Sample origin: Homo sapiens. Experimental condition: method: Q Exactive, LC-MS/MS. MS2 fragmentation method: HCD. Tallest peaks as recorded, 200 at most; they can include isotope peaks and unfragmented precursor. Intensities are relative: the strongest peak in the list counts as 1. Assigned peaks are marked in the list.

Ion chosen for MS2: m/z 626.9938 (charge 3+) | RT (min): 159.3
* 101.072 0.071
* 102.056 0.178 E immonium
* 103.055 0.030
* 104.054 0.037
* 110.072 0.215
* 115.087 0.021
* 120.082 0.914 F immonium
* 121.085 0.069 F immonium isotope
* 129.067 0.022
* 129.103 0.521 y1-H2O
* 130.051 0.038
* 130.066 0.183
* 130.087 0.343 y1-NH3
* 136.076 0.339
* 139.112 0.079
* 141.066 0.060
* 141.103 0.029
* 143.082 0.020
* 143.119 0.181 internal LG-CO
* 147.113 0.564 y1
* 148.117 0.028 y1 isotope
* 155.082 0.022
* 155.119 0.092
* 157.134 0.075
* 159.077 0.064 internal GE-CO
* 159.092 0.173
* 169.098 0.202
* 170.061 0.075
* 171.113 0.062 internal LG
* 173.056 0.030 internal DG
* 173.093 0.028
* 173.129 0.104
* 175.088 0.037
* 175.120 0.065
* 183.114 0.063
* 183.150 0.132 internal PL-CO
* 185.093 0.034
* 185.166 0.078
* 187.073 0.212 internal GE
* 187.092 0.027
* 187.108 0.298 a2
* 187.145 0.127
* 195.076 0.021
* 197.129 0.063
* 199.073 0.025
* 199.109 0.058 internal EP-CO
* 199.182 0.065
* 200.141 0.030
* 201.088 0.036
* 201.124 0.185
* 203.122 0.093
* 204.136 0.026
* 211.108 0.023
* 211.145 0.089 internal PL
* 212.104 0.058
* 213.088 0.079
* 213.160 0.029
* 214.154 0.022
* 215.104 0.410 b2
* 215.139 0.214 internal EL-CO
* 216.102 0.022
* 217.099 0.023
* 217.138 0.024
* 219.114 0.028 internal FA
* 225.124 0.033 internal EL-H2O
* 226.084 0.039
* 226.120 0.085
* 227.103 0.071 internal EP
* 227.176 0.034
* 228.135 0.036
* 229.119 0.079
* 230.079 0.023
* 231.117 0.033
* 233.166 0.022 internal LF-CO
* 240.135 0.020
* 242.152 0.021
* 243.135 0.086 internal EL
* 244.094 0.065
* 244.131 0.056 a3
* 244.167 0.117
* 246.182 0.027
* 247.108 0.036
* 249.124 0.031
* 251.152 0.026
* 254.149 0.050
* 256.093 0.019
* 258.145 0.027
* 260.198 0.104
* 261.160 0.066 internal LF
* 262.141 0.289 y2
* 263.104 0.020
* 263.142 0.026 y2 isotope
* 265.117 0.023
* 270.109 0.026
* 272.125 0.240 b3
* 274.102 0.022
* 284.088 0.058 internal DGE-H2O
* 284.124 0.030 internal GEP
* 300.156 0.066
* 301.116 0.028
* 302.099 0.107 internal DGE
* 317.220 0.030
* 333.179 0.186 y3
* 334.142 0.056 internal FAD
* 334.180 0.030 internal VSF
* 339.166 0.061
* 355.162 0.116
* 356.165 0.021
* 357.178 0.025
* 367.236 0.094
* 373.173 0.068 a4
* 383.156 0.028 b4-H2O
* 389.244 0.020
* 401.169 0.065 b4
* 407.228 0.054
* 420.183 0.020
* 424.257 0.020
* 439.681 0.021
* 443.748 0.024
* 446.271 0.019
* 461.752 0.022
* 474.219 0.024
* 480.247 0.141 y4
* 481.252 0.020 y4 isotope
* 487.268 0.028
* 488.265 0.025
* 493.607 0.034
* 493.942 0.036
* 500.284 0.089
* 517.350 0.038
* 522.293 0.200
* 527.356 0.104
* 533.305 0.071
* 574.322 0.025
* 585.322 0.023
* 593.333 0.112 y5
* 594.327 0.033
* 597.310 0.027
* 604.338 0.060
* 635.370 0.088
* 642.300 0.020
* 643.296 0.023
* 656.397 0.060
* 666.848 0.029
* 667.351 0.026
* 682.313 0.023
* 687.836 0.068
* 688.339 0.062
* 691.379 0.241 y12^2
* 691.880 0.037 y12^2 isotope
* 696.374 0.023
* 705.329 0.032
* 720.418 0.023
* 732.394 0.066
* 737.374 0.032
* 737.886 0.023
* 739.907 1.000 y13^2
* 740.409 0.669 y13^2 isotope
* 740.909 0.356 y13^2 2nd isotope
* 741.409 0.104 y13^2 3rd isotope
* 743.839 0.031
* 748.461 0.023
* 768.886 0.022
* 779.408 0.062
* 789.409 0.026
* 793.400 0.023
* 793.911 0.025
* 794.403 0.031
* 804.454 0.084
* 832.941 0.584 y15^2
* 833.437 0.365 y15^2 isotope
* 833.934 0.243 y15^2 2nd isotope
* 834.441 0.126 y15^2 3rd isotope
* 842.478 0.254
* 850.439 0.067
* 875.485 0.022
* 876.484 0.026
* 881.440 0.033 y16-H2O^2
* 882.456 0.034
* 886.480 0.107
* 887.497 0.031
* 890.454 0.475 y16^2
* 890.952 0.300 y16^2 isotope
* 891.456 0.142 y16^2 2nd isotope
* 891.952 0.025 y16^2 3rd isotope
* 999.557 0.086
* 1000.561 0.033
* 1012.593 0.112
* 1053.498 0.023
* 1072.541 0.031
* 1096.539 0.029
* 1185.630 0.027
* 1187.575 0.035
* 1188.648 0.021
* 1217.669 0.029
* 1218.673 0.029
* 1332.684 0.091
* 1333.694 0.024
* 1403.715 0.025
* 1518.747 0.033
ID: VDGEPLGRVSFELFADK [99%]
PTMs: none | Formula: C85H131N21O27 | Monoisotopic mass: 1877.9523 Da | Intensity explained: 59% | Organism: Homo sapiens | Observed mass: 1877.960 Da | Order not shown by the fragments: L6-E12